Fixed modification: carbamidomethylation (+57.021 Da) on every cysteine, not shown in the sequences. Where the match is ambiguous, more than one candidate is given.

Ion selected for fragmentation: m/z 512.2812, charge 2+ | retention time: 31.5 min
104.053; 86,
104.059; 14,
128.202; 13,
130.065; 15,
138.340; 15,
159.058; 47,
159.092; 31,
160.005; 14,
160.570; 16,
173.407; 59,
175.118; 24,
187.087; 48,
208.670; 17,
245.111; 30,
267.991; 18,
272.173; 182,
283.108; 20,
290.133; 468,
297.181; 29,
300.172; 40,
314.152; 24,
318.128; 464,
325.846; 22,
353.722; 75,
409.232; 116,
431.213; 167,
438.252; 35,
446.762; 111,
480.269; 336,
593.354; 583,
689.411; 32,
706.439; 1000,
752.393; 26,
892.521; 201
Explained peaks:
706.439	y6+
593.354	y5+
290.133	a2+
318.128	b2+
480.269	y4+
892.521	y7+
272.173	y2+
431.213	b3+
409.232	y3+
446.762	y7++
104.053	imm. M
353.722	y6++
300.172	int WL
438.252	y7-NH3++
689.411	y6-NH3+
159.092	imm. W
297.181	y5++
752.393	b6+
175.118	y1+
Possible identities:
* MWLLAHPR - 0.99
PTMs: none; Calculated mass: 1022.5484 Da; Precursor mass error: -0.5 ppm; Share of listed intensity explained: 91%; Bonds covered: 7 of 7; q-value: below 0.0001; Stretches of unproven order: none

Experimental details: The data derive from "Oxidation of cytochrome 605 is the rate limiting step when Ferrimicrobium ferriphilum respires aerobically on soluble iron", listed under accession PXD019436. This one is from Ferrimicrobium acidiphilum DSM 19497. Experimental condition: strain: DSM 19497; material: cells. The peptides result from digestion with trypsin. Fragmentation was carried out by HCD, with Orbitrap Fusion as the instrument.